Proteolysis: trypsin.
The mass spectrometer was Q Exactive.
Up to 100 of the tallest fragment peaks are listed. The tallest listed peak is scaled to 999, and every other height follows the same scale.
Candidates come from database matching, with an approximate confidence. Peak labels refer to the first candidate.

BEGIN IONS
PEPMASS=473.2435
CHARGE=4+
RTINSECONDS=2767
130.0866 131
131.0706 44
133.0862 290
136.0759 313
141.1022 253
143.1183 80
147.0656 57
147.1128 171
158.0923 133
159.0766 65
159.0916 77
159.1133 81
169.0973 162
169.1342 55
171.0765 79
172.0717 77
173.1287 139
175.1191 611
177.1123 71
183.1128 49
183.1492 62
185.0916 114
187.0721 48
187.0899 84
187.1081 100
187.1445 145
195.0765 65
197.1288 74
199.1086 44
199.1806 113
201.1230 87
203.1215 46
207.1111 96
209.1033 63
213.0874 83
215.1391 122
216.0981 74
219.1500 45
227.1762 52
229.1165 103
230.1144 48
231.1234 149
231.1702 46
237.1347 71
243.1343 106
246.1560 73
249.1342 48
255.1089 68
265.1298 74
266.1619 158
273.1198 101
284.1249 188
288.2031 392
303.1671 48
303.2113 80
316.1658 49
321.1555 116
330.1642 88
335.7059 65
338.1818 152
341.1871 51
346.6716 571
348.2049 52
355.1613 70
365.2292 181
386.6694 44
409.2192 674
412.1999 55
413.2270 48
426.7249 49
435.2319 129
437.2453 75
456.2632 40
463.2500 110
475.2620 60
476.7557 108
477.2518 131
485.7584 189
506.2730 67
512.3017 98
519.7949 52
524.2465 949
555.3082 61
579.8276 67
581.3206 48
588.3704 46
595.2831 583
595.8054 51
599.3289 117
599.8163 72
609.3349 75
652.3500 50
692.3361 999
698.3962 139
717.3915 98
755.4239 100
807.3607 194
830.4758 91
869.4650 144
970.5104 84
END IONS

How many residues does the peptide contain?
A total of 17 residues.

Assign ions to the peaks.
| m/z | ion |
|---|---|
| 175.1191 | y1 +R |
| 338.1818 | y2 +Y |
| 409.2192 | y3 +A |
| 524.2465 | y4 +D |
| 595.2831 | y5 +A |
| 692.3361 | y6 +P |
| 346.6716 | y6 2+ |
| 807.3607 | y7 +D |
| 266.1619 | b2 +KH |
| 365.2292 | b3 +V |
| 512.3017 | b4 +F |
| 599.3289 | b5 +S |
| 698.3962 | b6 +V |
| 755.4239 | b7 +G |
| 869.4650 | b8 +N |
| 435.2319 | b8 2+ |
| 970.5104 | b9 +T |
| 485.7584 | b9 2+ |
| 599.8163 | b11 2+ +LD |
| 158.0923 | y1-NH3 |
| 321.1555 | y2-NH3 |
| 249.1342 | b2-NH3 |
| 348.2049 | b3-NH3 |
| 581.3206 | b5-H2O |
| 341.1871 | b6-NH3 2+ |
| 426.7249 | b8-NH3 2+ |
| 476.7557 | b9-H2O 2+ |
| 141.1022 | int. PA-CO |
| 159.0766 | int. AD-CO |
| 159.1133 | int. SV-CO |
| 169.0973 | int. PA |
| 172.0717 | int. GN |
| 185.0916 | int. DP-CO |
| 187.0721 | int. AD |
| 187.1081 | int. SV |
| 187.1445 | int. TL-CO |
| 197.1288 | int. TL-H2O |
| 201.1230 | int. LD-CO |
| 213.0874 | int. DP |
| 215.1391 | int. TL |
| 216.0981 | int. NT |
| 229.1165 | int. LD |
| 237.1347 | int. HV |
| 255.1089 | int. GNT-H2O |
| 273.1198 | int. GNT |
| 284.1249 | int. DPA |
| 330.1642 | int. TLD |
| 355.1613 | int. PADA |
| 136.0759 | immonium Y |

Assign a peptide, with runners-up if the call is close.
KHVFSVGNTLDPADAYR - 99%